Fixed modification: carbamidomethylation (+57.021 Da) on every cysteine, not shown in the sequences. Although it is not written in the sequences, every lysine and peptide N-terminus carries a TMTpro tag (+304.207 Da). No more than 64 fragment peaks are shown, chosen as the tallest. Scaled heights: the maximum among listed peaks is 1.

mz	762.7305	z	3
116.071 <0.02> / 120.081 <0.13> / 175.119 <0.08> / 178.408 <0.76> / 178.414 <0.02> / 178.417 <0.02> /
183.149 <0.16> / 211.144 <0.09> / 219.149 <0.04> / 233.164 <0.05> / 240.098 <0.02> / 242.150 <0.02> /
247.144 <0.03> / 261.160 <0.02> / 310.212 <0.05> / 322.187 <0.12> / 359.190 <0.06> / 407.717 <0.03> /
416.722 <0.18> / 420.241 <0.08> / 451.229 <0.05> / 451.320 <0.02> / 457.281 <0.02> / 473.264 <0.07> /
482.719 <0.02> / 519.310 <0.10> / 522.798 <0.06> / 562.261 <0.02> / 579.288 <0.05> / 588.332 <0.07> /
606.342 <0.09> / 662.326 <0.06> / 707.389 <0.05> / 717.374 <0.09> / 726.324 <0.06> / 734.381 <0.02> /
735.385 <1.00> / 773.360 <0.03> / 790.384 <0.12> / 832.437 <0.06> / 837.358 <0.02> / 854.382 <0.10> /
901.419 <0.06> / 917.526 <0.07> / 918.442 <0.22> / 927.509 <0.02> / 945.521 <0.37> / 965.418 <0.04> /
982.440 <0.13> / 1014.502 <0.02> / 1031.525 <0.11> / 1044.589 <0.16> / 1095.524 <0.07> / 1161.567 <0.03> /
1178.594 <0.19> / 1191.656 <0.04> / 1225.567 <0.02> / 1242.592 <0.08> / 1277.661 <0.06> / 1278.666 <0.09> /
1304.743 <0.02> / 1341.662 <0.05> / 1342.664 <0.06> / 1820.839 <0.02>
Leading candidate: DVSEPIVFLQQM[Oxidation]QEFR, 0.99
Modifications: oxidation on M12; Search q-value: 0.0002; Order not fixed by the main ion series: none
Labelled peaks:
120.08,Imm-F
175.12,y1
183.15,PI-CO internal
211.14,PI internal
219.15,VF-CO internal
233.16,FL-CO internal
242.15,LQ internal
247.14,VF internal
261.16,FL internal
310.21,PIV internal
322.19,y2
420.24,b1
451.23,y3
457.28,PIVF internal
482.72,y7-H2O²⁺
519.31,b2
562.26,y4-NH3
579.29,y4
588.33,b3-H2O
606.34,b3
662.33,y10-H2O²⁺
707.39,a4
717.37,b4-H2O
726.32,y5
735.39,b4
790.38,y6-CH4SO
832.44,b5
837.36,y6-NH3
854.38,y6
917.53,a6
918.44,y7-CH4SO
927.51,b6-H2O
945.52,b6
965.42,y7-NH3
982.44,y7
1031.53,y8-CH4SO
1044.59,b7
1095.52,y8
1178.59,y9-CH4SO
1191.66,b8
1225.57,y9-NH3
1242.59,y9
1277.66,y10-CH4SO
1278.67,y10-CH4SO+i
1304.74,b9
1341.66,y10
1342.66,y10+i

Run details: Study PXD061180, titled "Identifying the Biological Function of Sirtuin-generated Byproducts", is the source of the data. In terms of species, the sample is from Homo sapiens. Sample details: strain: HCT116; material: cell lysate; extract: soluble fraction after 48-58 °C heat gradient; multiplexed treatments: water control, O-acetyl-ADP-ribose, ADP-ribose, nicotinamide, NAD, AMP (1 mM each). Digestion: trypsin. The peptide ions were fragmented by HCD; the mass spectrometer was Orbitrap Fusion Lumos.